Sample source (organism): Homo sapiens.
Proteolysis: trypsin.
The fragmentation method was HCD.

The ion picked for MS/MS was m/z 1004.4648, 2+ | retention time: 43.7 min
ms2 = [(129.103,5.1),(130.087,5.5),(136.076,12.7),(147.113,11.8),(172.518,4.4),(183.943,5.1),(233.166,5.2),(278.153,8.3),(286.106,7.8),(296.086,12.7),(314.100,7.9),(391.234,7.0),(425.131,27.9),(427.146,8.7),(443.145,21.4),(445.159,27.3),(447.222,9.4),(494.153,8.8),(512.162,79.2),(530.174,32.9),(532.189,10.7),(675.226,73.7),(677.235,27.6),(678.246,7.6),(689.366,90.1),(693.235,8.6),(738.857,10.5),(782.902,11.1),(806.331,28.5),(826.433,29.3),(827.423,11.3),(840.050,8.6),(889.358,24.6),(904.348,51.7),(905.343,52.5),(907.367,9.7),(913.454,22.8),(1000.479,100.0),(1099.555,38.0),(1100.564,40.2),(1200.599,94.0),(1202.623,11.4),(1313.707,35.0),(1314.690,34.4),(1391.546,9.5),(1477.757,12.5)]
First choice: [+42.0106]-DGTESYLTVSSHPNSLMK
Certainty: 90%
Could also be: none found
Theoretical neutral mass: 2006.9255 Da
Precursor mass error: -5.2 ppm
Matched intensity: 49%
Protein match: Serine/threonine-protein kinase PLK1 (PLK1, P53350)
What each peak is:
ion	m/z
y1-H2O	129.103
y1-NH3	130.087
immonium Y	136.076
y1	147.113
y2	278.153
y3	391.234
b4-H2O	427.146
b4	445.159
b5	532.189
b6-H2O	677.235
y6	689.366
y7	826.433
y8	913.454
y9	1000.479
y10	1099.555
y10 M+1	1100.564
y11	1200.599
y12	1313.707